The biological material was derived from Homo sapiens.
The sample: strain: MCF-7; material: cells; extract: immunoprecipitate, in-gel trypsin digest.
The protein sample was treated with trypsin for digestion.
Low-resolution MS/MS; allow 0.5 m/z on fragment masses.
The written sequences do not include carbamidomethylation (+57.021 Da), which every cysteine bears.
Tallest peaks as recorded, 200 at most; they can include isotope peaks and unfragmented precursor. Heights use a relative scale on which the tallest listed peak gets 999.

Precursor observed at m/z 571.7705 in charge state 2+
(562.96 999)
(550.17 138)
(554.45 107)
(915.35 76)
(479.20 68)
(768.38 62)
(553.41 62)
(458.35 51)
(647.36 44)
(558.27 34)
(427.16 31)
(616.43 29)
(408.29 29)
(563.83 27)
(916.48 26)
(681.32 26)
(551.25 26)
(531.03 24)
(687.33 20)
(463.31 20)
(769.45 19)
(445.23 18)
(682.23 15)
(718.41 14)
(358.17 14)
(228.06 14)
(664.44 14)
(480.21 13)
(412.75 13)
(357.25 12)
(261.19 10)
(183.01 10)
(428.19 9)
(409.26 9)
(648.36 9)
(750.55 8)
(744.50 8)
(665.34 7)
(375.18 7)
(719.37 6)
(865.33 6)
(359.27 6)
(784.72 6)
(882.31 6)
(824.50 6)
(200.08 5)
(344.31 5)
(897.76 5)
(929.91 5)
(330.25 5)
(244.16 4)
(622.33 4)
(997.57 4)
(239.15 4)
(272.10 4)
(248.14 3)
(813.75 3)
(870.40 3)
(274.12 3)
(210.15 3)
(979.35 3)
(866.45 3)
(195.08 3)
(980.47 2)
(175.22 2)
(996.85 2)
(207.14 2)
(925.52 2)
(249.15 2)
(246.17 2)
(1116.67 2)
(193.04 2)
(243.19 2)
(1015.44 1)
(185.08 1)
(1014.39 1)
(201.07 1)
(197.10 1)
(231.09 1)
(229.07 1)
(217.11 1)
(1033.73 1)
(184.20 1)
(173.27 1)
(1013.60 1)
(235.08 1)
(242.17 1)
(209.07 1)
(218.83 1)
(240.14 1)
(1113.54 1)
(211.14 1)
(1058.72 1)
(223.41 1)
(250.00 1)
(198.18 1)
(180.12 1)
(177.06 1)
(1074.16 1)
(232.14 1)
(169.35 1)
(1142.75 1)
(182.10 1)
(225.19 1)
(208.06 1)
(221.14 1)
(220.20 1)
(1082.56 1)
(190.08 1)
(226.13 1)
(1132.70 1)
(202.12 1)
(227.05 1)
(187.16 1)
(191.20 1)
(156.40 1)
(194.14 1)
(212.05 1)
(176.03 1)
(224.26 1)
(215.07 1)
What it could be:
  QVFSMAAM[+15.9949]NK	0.99
Molecular formula: C48H79N13O15S2
Theoretical neutral mass: 1141.5260 Da
Protein match: Sterile alpha motif domain-containing protein 1 (SAMD1, Q6SPF0)
Protein's organism: Homo sapiens
Neutral mass: 1141.526 Da
Explained peaks: 408.29 is y3, 409.26 is y3 isotope, 458.35 is y8++, 479.20 is y4, 480.21 is y4 isotope, 550.17 is y5, 551.25 is y5 isotope, 562.96 is parent-H2O++, 647.36 is b6-NH3, 648.36 is b6-NH3 isotope, 681.32 is y6, 682.23 is y6 isotope, 768.38 is y7, 769.45 is y7 isotope, 915.35 is y8, 916.48 is y8 isotope